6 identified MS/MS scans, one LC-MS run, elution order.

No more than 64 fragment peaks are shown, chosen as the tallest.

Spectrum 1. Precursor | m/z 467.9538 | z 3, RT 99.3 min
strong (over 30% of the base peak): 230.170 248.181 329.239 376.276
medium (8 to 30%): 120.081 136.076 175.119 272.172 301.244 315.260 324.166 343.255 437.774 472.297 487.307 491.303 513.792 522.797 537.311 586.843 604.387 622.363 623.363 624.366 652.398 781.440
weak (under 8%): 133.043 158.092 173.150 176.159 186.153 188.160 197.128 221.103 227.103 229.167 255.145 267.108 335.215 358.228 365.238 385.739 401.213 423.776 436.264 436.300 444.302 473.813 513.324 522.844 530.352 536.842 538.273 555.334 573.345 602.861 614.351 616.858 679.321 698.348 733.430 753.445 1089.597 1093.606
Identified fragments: 376.28: y1; 491.30: y2; 604.39: y3; 733.43: y4; 537.31: y7^2; 329.24: b1; 513.32: b3; 335.22: b4^2; 513.79: b7^2; 436.26: y5-18^2; 652.40: b4-17; 781.44: b5-17; 301.24: a1; 698.35: int(PSREID); 230.17: whole tag
Candidate: [TMT6plex]-VPSREIDK[TMT6plex] (prob. 0.95)
Modified residues: a TMT 6/10/11-plex tag on the N-terminus and a TMT 6/10/11-plex tag on K8; Theoretical neutral mass: 1400.8393 Da; Backbone bonds with an ion: 6 of 7; Source protein: Splicing factor 3A subunit 2 (SF3A2, Q15428); Position in protein: 183-190; Measured neutral mass: 1400.840 Da

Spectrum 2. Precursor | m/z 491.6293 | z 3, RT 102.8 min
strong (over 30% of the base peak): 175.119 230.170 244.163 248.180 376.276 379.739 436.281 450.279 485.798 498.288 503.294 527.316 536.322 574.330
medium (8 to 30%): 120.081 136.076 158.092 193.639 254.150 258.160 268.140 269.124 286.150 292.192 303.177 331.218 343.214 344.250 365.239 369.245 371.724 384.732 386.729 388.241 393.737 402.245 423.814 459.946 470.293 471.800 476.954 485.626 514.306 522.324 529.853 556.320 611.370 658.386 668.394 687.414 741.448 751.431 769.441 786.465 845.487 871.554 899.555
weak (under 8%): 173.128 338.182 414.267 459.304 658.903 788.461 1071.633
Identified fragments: 175.12: y1; 303.18: y2; 402.25: y3; 503.29: y4; 574.33: y5; 687.41: y6; 788.46: y7; 845.49: y8; 193.64: b1^2; 258.16: b2^2; 343.21: b4^2; 786.47: b5; 393.74: b5^2; 899.56: b6; 450.28: b6^2; 485.80: b7^2; 1071.63: b8; 536.32: b8^2; 158.09: y1-17; 286.15: y2-17; 556.32: y5-18; 498.29: b2-17; 611.37: b3-17; 668.39: b4-17; 769.44: b5-17; 384.73: b5-18^2; 527.32: b8-18^2; 871.55: a6; 485.63: precursor-18^3; 230.17: whole tag
Candidate: [TMT6plex]-REIGTLATVQR (prob. 0.99)
Modified residues: a TMT 6/10/11-plex tag on the N-terminus; Theoretical neutral mass: 1471.8674 Da; Backbone bonds with an ion: 10 of 10; Source protein: ABI gene family member 3 (ABI3, Q9P2A4); Position in protein: 107-117; Measured neutral mass: 1471.866 Da

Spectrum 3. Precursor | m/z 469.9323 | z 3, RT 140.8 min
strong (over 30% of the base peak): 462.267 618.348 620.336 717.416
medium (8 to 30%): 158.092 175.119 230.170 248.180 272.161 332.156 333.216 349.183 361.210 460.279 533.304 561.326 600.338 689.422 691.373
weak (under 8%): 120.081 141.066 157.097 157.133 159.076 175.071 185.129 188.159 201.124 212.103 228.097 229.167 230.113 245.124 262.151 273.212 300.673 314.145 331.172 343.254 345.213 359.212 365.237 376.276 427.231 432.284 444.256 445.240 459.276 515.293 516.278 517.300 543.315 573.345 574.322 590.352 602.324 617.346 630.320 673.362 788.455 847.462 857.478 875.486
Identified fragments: 175.12: y1; 262.15: y2; 349.18: y3; 462.27: y4; 533.30: y5; 620.34: y6; 691.37: y7; 847.46: y9; 361.21: b1; 460.28: b2; 561.33: b3; 618.35: b4; 717.42: b5; 788.46: b6; 875.49: b7; 158.09: y1-17; 245.12: y2-17; 331.17: y3-18; 332.16: y3-17; 444.26: y4-18; 445.24: y4-17; 515.29: y5-18; 516.28: y5-17; 602.32: y6-18; 673.36: y7-18; 543.32: b3-18; 600.34: b4-18; 857.48: b7-18; 333.22: a1; 432.28: a2; 590.35: a4; 689.42: a5; 141.07: int(TG-18); 157.10: int(GV); 157.13: int(AL-28); 159.08: int(TG); 175.07: int(SS); 185.13: int(AL); 201.12: int(VT); 212.10: int(ASA-18); 230.11: int(ASA); 272.16: int(SAL); 230.17: whole tag
Candidate: [TMT6plex]-MVTGVASALSSR (prob. 0.99)
Modified residues: a TMT 6/10/11-plex tag on the N-terminus; Theoretical neutral mass: 1406.7754 Da; Backbone bonds with an ion: 11 of 11; Source protein: Hemoglobin subunit gamma-2 (HBG2, P69892); Position in protein: 134-145; Measured neutral mass: 1406.775 Da

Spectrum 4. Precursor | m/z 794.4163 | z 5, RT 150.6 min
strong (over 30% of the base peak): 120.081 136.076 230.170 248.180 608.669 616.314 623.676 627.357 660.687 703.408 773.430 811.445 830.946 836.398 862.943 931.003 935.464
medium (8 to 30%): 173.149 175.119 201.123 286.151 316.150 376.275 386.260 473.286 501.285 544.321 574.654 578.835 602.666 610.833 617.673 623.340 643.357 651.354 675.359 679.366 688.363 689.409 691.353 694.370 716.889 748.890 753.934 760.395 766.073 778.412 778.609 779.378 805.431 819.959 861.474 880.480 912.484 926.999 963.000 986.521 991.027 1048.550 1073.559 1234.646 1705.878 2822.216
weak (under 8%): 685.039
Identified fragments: 175.12: y1; 473.29: y4; 544.32: y5; 691.35: y6; 610.83: y9^2; 675.36: y10^2; 748.89: y11^2; 805.43: y12^2; 862.94: y13^2; 912.48: y14^2; 963.00: y15^2; 501.29: b3; 616.31: b4; 779.38: b5; 836.40: b6; 935.46: b7; 1048.55: b8; 703.41: b9^2; 753.93: b10^2; 811.45: b11^2; 286.15: y2-17; 627.36: y6-64; 578.84: y9-64^2; 643.36: y10-64^2; 716.89: y11-64^2; 773.43: y12-64^2; 830.95: y13-64^2; 880.48: y14-64^2; 931.00: y15-64^2; 316.15: int(TVD); 120.08: imm(F); 136.08: imm(Y); 230.17: whole tag
Candidate: [TMT6plex]-AAEDYGVIK[TMT6plex]TDM[Oxidation]FQTVDLFEGK[TMT6plex]DM[Oxidation]AAVQR (prob. 0.99)
Modified residues: a TMT 6/10/11-plex tag on the N-terminus, a TMT 6/10/11-plex tag on K9, oxidation on M12, a TMT 6/10/11-plex tag on K22 and oxidation on M24; Theoretical neutral mass: 3967.0316 Da; Backbone bonds with an ion: 20 of 28; Source protein: Transgelin (TAGLN, Q01995); Position in protein: 100-128; Measured neutral mass: 3967.045 Da

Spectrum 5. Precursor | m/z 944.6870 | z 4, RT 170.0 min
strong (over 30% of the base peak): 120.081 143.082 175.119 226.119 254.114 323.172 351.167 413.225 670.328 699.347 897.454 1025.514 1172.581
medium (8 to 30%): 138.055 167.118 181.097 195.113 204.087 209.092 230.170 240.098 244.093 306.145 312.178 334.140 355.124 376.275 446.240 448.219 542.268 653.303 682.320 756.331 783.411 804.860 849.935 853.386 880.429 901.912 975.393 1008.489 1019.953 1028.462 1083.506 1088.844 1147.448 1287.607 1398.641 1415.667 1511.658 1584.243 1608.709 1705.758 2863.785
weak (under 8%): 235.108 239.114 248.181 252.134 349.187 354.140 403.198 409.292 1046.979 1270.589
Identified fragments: 175.12: y1; 312.18: y2; 413.23: y3; 542.27: y4; 670.33: y5; 783.41: y6; 897.45: y7; 1025.51: y8; 1172.58: y9; 1287.61: y10; 1415.67: y11; 1584.24: y26^2; 1088.84: y27^3; 653.30: y5-17; 880.43: y7-17; 1008.49: y8-17; 1270.59: y10-17; 1398.64: y11-17; 254.11: b2-64; 351.17: b3-64; 448.22: b4-64; 699.35: b7-64; 252.13: int(PPG); 323.17: int(QPP); 349.19: int(PPPG); 446.24: int(PPPPG); 120.08: imm(F)
Candidate: [Acetyl]-M[Oxidation]QPPPPGPLGDC[Carbamidomethyl]LRDWEDLQQDFQNIQETHR (prob. 0.90)
Modified residues: acetylation on the N-terminus, oxidation on M1 and carbamidomethylation on C12; Theoretical neutral mass: 3774.7155 Da; Backbone bonds with an ion: 13 of 30; Source protein: Transmembrane protein 120A (TMEM120A, Q9BXJ8); Position in protein: 1-31; Measured neutral mass: 3774.719 Da

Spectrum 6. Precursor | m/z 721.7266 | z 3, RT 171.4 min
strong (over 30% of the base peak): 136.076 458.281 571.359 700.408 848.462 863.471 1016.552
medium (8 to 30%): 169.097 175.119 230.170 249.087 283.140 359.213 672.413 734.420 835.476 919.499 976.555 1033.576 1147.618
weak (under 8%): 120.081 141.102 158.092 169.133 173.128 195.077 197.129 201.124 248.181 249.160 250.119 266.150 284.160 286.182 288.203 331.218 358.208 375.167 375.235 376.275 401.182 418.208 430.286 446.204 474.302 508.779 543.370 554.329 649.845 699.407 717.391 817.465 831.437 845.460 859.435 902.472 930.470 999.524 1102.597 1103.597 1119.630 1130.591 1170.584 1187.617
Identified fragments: 175.12: y1; 288.20: y2; 375.24: y3; 474.30: y4; 286.18: y5^2; 734.42: y6; 848.46: y7; 919.50: y8; 1016.55: y9; 508.78: y9^2; 1130.59: y10; 1187.62: y11; 359.21: b1; 458.28: b2; 571.36: b3; 700.41: b4; 863.47: b5; 976.56: b6; 1033.58: b7; 1147.62: b8; 158.09: y1-17; 358.21: y3-17; 554.33: y5-17; 717.39: y6-17; 831.44: y7-17; 902.47: y8-17; 999.52: y9-17; 1170.58: y11-17; 845.46: b5-18; 331.22: a1; 430.29: a2; 543.37: a3; 672.41: a4; 835.48: a5; 1119.63: a8; 141.10: int(PA-28); 169.10: int(PA); 169.13: int(PV-28); 173.13: int(SI-28); 197.13: int(PV); 201.12: int(SI); 266.15: int(PVS-18); 283.14: int(NPA); 284.16: int(PVS); 375.17: int(NYP); 446.20: int(PANY); 136.08: imm(Y); 230.17: whole tag
Candidate: [TMT6plex]-EVLEYLGNPANYPVSIR (prob. 0.99)
Modified residues: a TMT 6/10/11-plex tag on the N-terminus; Theoretical neutral mass: 2162.1575 Da; Backbone bonds with an ion: 16 of 16; Source protein: Trafficking protein particle complex subunit 4 (TRAPPC4, Q9Y296); Position in protein: 81-97; Measured neutral mass: 2162.158 Da

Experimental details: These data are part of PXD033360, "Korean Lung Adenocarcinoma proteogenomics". The origin of the sample is Homo sapiens. Conditions of this sample: material: lung tissue; clinical group: never-smoker lung adenocarcinoma without EGFR or ALK alteration; extract: tryptic peptides, high-pH reversed-phase fraction, global proteome; fraction: 18. The proteins had been digested by trypsin. Mass spectrometer: Q Exactive. Fragmentation method: HCD.